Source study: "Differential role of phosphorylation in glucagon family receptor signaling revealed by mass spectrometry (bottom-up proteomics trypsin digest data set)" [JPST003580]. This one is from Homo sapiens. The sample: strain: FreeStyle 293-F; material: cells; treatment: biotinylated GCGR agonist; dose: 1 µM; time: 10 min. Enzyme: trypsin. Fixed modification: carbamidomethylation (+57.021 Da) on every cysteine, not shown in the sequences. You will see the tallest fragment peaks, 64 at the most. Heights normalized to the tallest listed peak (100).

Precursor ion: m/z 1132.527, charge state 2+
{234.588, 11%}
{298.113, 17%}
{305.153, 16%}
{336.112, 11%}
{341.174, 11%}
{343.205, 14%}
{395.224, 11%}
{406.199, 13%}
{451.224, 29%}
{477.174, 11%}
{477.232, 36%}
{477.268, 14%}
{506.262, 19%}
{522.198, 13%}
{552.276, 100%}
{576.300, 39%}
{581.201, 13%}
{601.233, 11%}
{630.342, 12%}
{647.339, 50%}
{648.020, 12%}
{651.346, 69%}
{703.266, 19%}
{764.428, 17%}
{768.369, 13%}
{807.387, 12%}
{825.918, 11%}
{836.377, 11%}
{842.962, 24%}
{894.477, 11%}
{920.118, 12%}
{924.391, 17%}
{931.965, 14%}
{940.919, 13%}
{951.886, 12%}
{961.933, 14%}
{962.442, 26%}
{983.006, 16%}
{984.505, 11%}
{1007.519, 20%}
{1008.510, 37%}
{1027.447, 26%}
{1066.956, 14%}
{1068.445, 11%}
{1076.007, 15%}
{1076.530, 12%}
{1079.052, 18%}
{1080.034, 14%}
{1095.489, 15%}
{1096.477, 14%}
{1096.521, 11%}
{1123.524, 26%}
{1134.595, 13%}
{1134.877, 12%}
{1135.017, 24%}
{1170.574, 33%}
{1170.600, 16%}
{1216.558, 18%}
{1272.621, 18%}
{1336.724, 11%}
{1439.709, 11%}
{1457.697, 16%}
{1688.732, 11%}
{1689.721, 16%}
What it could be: {"VIEYAACDATYNEIVTFER": "99%"}
Modifications: only the fixed ones
Calculated mass: 2263.0467 Da
Intensity explained: 43%
Cleavages seen: 10 of 18
From protein: RNA-binding protein FXR1 (FXR1, P51114)
Protein positions: 93-111
Taxon: Homo sapiens
Neutral mass: 2263.039 Da
Peptide ends: one end was not made by the enzyme
Residues whose order the peaks leave open: V1-E3, Y4-A5, D8-T10, N12-E13, F17-R19
What each peak is: y4 = 552.276 | y5 = 651.346 | b6 = 647.339 | b5 = 576.300 | IEYA internal = 477.232 | y9 = 1170.574 | y3 = 451.224 | y16^2+ iso1 = 962.442 | precursor-H2O^2+ = 1123.524 | y8 = 1007.519 | y6 = 764.428 | y12 = 1457.697 | y14 iso1 = 1689.721 | y16^2+ = 961.933 | IEY internal = 406.199 | y14 = 1688.732 | y14-NH3^2+ = 836.377